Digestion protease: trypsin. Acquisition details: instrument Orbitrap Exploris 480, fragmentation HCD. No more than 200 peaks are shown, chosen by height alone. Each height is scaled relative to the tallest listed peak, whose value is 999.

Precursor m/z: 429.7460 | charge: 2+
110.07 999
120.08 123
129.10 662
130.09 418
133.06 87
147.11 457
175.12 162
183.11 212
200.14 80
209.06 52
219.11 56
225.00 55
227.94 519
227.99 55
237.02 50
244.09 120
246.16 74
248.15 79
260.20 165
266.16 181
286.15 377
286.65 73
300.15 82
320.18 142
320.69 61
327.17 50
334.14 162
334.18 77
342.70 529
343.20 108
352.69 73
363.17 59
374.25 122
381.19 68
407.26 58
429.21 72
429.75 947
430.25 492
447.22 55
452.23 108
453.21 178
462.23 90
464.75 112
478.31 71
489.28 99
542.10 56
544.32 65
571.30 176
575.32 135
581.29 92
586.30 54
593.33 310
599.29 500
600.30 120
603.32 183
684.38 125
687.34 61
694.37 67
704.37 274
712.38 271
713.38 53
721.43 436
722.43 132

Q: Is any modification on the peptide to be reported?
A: No reportable modification.

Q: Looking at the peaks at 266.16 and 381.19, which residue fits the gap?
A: Between the peaks lies a gap of 115.03, matching aspartate (D), for which the residue mass is 115.03.

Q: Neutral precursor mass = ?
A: 857.477 Da, where the mass equals 2 times (m/z − 1.00728).

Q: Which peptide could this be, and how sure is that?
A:
- HKDAFLK: 0.99

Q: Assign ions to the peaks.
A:
Imm-H	110.07
Imm-F	120.08
y1-H2O	129.10
y1-NH3	130.09
y1	147.11
AF internal	219.11
b2-H2O	248.15
y2	260.20
b2	266.16
b5++	300.15
DAF internal	334.14
b3	381.19
y3	407.26
p++	429.75
p++ isotope	430.25
b4	452.23
KDAF internal	462.23
y4	478.31
a5	571.30
y5-H2O	575.32
b5-H2O	581.29
y5	593.33
b5	599.29
b5 isotope	600.30
a6	684.38
b6-H2O	694.37
b6	712.38
b6 isotope	713.38
y6	721.43
y6 isotope	722.43

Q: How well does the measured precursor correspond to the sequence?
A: Computed m/z 429.7452, giving +1.8 ppm error.

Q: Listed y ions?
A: y1, y2, y3, y4, y5 and y6.